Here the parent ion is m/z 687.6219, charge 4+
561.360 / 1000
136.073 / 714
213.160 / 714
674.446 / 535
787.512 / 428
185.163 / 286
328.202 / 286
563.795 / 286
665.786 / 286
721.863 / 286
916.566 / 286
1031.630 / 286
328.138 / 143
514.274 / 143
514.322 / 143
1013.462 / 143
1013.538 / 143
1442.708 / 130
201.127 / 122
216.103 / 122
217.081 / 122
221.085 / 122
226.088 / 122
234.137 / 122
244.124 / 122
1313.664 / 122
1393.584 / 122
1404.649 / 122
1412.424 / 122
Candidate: IVDTLAQNRDWEYLNELITLLSK
Assignment confidence: 60%
Measured neutral mass: 2746.458 Da
Interpreted peaks: {"a2+": 185.163, "b2+": 213.160, "int. DT": 217.081, "y5+": 561.360, "b10++": 563.795, "y6+": 674.446, "y8+": 916.566}

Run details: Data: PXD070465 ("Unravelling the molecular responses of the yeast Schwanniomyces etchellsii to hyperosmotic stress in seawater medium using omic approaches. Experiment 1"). The sample: organism: Schwanniomyces etchellsii; strain: CECT 11406; material: yeast cells. The sample was digested using trypsin. MS used: TripleTOF 6600+.